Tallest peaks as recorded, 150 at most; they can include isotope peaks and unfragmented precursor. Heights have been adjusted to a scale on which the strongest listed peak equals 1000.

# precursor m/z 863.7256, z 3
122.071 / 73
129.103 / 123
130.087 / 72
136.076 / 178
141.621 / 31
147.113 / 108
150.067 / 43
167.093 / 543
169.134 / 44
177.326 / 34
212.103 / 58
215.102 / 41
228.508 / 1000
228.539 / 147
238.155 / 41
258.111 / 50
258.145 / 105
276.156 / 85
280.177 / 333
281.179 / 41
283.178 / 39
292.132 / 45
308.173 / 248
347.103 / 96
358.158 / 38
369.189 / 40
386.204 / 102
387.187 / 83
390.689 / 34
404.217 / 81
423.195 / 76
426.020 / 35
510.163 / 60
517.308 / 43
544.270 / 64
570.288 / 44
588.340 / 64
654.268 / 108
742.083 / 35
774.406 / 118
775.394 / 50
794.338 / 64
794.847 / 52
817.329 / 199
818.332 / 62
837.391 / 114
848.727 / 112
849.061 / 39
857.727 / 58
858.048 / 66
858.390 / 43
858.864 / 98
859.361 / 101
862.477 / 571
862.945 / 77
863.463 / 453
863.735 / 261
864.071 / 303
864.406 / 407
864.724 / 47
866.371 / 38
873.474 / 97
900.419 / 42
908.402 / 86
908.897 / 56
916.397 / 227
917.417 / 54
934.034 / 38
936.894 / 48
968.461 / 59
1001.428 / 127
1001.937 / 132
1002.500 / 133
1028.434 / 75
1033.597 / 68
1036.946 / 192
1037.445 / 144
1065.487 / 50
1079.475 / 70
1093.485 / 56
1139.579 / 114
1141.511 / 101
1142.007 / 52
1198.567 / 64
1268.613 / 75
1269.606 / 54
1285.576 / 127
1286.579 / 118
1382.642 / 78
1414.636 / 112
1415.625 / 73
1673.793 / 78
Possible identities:
  H[+57.0215]IDC[+57.0215]AYVYQNEHEVGEAIQEK (prob. 60%)
  [+57.0215]-HIDC[+57.0215]AYVYQNEHEVGEAIQEK (prob. 10%)
  another sequence or form (prob. 30%)
Observed mass: 2588.155 Da
Interpreted peaks (first sequence): {"167.093": "a(1)", "864.406": "precursor+++ 2nd isotope", "280.177": "a(2)", "864.071": "precursor+++ isotope", "863.735": "precursor+++", "308.173": "b(2)", "916.397": "b(7)", "817.329": "b(6)", "1036.946": "b(17)++", "136.076": "imm Y", "1037.445": "b(17)++ isotope", "1002.500": "y(9)", "1001.937": "b(16)++ isotope", "1001.428": "b(16)++", "129.103": "y(1)-H2O", "774.406": "y(7)", "837.391": "y(14)++", "1139.579": "y(10)", "654.268": "b(5)", "147.113": "y(1)", "258.145": "y(2)-H2O", "386.204": "y(3)-H2O", "859.361": "b(13)++ isotope", "1141.511": "y(19)++", "858.864": "b(13)++", "873.474": "y(8)", "347.103": "int. DC[+57.0215]A", "908.402": "b(14)++", "276.156": "y(2)", "387.187": "y(3)-NH3", "404.217": "y(3)", "1673.793": "y(14)", "1382.642": "y(12)", "423.195": "b(3)", "1028.434": "b(17)-NH3++", "1268.613": "y(11)", "130.087": "y(1)-NH3", "1079.475": "b(8)", "858.048": "precursor-NH3+++", "588.340": "y(5)", "794.338": "b(12)++", "818.332": "b(6) isotope", "510.163": "int. DC[+57.0215]AY", "968.461": "y(16)++", "212.103": "b(3)++", "857.727": "precursor-H2O+++", "1093.485": "b(18)++", "908.897": "b(14)++ isotope", "1269.606": "y(11) isotope", "1142.007": "y(19)++ isotope", "794.847": "b(12)++ isotope", "258.111": "int. QE", "936.894": "b(15)++", "292.132": "int. YQ", "570.288": "y(10)++", "517.308": "y(4)", "281.179": "a(2) isotope"}

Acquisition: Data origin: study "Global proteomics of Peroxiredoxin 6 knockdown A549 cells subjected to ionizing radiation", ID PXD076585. Species sampled: Homo sapiens. The sample: strain: A549; material: cells. Protease used: trypsin. The peptide ions were fragmented by HCD; the mass spectrometer was Orbitrap Exploris 480.